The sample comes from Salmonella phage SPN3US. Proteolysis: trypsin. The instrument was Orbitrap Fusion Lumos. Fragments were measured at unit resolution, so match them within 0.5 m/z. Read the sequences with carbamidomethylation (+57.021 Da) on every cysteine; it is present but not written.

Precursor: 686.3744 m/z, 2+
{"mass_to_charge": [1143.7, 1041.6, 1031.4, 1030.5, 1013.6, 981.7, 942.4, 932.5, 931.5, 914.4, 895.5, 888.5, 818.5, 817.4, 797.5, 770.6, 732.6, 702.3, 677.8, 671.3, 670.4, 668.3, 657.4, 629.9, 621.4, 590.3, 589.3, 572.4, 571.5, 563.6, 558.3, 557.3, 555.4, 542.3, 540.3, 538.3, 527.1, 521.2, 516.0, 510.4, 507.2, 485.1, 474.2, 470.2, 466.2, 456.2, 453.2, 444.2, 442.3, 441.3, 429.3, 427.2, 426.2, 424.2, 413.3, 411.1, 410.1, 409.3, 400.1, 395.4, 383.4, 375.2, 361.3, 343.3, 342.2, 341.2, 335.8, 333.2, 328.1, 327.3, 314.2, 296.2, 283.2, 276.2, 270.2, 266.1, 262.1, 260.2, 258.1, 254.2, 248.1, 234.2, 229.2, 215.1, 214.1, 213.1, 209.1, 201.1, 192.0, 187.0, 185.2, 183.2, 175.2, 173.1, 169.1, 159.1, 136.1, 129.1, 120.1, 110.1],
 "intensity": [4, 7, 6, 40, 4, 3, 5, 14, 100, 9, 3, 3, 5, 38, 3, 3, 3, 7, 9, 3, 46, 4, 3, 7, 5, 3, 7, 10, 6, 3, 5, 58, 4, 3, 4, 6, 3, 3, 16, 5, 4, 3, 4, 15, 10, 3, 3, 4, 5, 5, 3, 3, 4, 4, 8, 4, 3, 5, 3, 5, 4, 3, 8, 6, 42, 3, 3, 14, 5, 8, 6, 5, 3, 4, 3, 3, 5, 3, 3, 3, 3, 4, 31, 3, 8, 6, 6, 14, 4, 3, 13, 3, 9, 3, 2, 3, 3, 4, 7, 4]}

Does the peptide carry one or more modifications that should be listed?
No modifications to list.

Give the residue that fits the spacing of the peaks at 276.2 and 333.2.
The gap comes to 57.0. The residue that fits is glycine (G), residue mass 57.0.

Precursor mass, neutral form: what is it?
1370.734 Da, which is the difference m/z − 1.00728 multiplied by 2.

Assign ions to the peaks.
y8 (931.5), y5 (557.3), y6 (670.4), b3 (342.2), y9 (1030.5), y7 (817.4), b2 (229.2), y9²⁺ (516.0), y4 (470.2), a2 (201.1), y8 13C (932.5), y3 (333.2), y10²⁺ (572.4), y8²⁺ (466.2), y8-NH3 (914.4), y1 (175.2), a4 (413.3), F immonium (120.1), b6 (702.3), a3 (314.2), b5-NH3 (538.3), y9 13C (1031.4), y5 13C (558.3), b4 (441.3), y7 13C (818.5), y10 (1143.7), H immonium (110.1), b5 (555.4), y5-NH3 (540.3), y2 (276.2), y6 13C (671.3), y4-NH3 (453.2), b7-H2O (797.5)

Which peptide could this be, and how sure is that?
LDIVNFISHGTR (confidence 99%)

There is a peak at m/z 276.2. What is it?
The peak at m/z 276.2 is y2: the last 2 residues (TR), charge 1+.

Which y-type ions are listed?
y1, y2, y3, y4, y5, y6, y7, y8, y9 and y10.

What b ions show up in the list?
b2, b3, b4, b5 and b6.